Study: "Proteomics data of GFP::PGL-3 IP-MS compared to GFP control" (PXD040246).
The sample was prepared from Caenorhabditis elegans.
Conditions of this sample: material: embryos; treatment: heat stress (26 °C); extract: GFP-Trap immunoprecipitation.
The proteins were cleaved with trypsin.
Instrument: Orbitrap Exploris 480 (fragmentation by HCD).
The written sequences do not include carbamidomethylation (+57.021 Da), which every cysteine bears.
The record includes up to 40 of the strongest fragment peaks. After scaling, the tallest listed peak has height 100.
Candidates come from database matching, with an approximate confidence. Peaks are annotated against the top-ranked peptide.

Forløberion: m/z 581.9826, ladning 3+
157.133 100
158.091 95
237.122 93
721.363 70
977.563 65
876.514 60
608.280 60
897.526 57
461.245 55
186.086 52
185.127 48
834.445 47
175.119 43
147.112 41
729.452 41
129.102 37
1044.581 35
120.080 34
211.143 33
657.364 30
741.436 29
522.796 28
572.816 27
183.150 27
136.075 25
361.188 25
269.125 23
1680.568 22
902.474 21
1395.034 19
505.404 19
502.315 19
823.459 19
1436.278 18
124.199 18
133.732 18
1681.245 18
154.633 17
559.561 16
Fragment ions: a2 at 157.133 | y1-NH3 at 158.091 | y1 at 175.119 | internal PL-CO at 183.150 | b2 at 185.127 | internal PL at 211.143 | y6++ at 361.188 | y4 at 461.245 | y9++ at 522.796 | y5 at 608.280 | y6-CH4SO at 657.364 | y6 at 721.363 | y7 at 834.445 | y9 at 1044.581
Possible peptides:
1) AIEGELSPLIIM[+15.9949]ATNR - probable
Mods: oxidation on M12
Share of listed intensity explained: 46%
Bonds covered: 7 of 15
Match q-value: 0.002
Protein: RuvB-like 2 (ruvb-2, Q9GZH2)
Residues: 311-326
Measured neutral mass: 1742.926 Da
Order not fixed by the main ion series: A1-I2, E3-S7, P8-L9, A13-N15